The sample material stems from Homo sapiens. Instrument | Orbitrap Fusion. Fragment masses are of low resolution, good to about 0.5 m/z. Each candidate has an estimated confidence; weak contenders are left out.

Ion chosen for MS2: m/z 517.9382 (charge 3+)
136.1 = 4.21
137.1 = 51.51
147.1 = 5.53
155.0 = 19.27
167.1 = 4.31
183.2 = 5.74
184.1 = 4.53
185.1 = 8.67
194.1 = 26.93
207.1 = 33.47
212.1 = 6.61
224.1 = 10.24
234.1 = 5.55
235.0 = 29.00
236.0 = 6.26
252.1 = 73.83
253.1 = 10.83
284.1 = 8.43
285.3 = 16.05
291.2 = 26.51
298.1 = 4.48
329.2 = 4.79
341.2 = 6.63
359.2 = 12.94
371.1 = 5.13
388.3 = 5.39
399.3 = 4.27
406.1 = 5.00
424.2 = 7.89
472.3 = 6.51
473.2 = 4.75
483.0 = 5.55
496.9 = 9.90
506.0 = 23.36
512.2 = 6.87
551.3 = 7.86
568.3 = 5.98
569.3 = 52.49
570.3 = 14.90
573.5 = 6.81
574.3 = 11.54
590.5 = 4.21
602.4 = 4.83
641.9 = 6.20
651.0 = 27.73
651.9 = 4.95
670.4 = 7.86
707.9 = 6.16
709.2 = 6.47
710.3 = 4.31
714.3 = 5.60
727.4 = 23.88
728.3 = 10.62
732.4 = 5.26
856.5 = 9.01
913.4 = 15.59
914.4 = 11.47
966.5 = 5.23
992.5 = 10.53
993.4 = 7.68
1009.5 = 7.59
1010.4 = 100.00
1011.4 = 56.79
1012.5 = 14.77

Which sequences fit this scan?
HNPGK[Label:13C(6)15N(2)]PGEGTPISSR[Label:13C(6)15N(4)]
Est. probability: 99%

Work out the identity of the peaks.
185.1 -> y1, 359.2 -> y3, 472.3 -> y4, 569.3 -> y5, 285.3 -> y5++, 670.4 -> y6, 727.4 -> y7, 856.5 -> y8, 913.4 -> y9, 1010.4 -> y10, 506.0 -> y10++, 602.4 -> y12++, 651.0 -> y13++, 707.9 -> y14++, 252.1 -> b2, 406.1 -> b4, 167.1 -> y1-H2O, 341.2 -> y3-H2O, 551.3 -> y5-H2O, 992.5 -> y10-H2O, 496.9 -> y10-H2O++, 641.9 -> y13-H2O++, 234.1 -> b2-H2O, 235.0 -> b2-NH3, 388.3 -> b4-H2O, 966.5 -> b10-NH3, 224.1 -> a2, 570.3 -> y5 isotope, 728.3 -> y7 isotope, 914.4 -> y9 isotope, 993.4 -> y10-H2O isotope, 1011.4 -> y10 isotope

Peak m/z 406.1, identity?
The peak at m/z 406.1 is the ion b4, which here means the first 4 residues (HNPG), charge 1+.